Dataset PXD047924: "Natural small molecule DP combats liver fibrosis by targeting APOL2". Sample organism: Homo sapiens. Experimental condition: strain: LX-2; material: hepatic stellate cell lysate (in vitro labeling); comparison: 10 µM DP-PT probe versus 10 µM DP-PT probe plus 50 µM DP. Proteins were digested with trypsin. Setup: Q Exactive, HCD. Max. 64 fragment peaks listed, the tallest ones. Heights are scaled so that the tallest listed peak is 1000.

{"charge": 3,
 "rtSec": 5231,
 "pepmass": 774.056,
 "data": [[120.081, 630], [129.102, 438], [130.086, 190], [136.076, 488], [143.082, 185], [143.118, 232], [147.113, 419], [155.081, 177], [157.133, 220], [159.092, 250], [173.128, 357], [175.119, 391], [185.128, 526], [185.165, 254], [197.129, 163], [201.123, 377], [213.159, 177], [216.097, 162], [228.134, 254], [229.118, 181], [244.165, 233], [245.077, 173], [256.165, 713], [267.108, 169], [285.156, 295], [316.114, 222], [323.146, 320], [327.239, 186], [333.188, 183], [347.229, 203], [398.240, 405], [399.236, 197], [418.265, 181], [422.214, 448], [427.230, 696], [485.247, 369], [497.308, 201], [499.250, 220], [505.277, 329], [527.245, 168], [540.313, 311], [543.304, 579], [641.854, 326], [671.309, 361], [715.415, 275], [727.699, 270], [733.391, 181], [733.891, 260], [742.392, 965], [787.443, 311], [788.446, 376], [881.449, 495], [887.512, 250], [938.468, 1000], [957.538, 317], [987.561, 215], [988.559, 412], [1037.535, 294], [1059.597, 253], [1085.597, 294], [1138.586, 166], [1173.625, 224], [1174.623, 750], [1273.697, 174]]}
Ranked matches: {"GQHVPGSPFQFTVGPLGEGGAH[Oxidation]K": "very low"}
Fragment annotation:
120.081: F immonium
129.102: y_1-H2O
130.086: y_1-NH3
147.113: y_1
323.146: b_3
422.214: b_4
485.247: y_5
671.309: y_7
881.449: y_9
938.468: y_10
1037.535: y_11
1138.586: y_12